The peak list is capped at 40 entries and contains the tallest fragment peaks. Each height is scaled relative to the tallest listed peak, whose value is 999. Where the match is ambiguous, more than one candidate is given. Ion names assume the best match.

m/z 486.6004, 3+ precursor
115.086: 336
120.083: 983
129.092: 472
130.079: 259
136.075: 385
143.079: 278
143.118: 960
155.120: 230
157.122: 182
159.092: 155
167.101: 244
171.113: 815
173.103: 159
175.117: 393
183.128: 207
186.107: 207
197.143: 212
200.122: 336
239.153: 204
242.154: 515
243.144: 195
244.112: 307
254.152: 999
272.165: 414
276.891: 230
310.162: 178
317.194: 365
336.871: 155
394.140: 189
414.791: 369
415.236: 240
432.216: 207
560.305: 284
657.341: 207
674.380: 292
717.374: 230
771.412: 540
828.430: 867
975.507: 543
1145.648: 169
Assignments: 175.12 y1 +R; 317.19 y3 +AA; 432.22 y4 +D; 560.31 y5 +K; 771.41 y7 +PN; 828.43 y8 +G; 975.51 y9 +F; 143.08 b2 +AA; 657.34 y6-NH3; 115.09 a2; 120.08 immonium F
First choice: AAGIAVFGPNKDAAR (prob. 99%)
Modified residues: none
Chemical formula: C64H104N20O19
Monoisotopic mass: 1456.7787 Da
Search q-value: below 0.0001
Source protein: Phosphoribosylamine--glycine ligase (purD, Q8NMH3)
Residues: 85-99
Taxon: Corynebacterium glutamicum
Precursor neutral mass: 1456.779 Da
Order not fixed by the main ion series: G3-V6, P9-N10

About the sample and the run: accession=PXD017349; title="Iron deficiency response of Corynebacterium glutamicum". The sample was obtained from Corynebacterium glutamicum ATCC 13032. Sample conditions: strain: ATCC 13032; genotype: wild type; material: cells; medium: glucose minimal medium; time: late exponential phase; treatment: regular iron; dose: 36 µM iron. Enzyme: trypsin. The data come from TripleTOF 6600.